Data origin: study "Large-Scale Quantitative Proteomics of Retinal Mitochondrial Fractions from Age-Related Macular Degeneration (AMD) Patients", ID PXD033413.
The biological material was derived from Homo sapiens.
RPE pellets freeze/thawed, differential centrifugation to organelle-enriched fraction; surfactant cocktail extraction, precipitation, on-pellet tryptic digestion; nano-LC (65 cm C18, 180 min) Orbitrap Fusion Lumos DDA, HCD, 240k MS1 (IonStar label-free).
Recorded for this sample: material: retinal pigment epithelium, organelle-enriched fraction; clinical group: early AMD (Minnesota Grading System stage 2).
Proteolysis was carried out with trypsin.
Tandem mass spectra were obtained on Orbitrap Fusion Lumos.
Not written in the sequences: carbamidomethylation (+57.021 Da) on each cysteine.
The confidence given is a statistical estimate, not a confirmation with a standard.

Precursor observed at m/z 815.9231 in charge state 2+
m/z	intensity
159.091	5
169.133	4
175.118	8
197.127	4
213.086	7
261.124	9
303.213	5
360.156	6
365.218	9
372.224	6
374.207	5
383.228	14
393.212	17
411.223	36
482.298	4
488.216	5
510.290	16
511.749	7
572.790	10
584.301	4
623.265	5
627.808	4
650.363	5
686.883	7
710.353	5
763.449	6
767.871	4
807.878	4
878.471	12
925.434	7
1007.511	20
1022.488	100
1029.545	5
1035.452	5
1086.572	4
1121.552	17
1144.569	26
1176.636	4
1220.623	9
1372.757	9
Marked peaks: 175.118 is y1 +R | 303.213 is y2 +K | 925.434 is y7 | 1022.488 is y8 +P | 511.749 is y8++ | 1121.552 is y9 +V | 1220.623 is y10 +V | 411.223 is b4 | 510.290 is b5 +V | 393.212 is b4-H2O | 197.127 is a2 | 383.228 is a4 | 482.298 is a5
Interpretation: (pyro)-QLSVVVPSYNEEKR
Match probability: 90%
PTMs: cyclisation to pyroglutamate on the N-terminus
Molecular formula: C72H115N19O24
Theoretical neutral mass: 1629.8362 Da
Explained intensity: 55%
Bond coverage: 6 of 13
Organism: Homo sapiens
Precursor neutral mass: 1629.832 Da
Stretches of unproven order: Q1-V4, S8-E12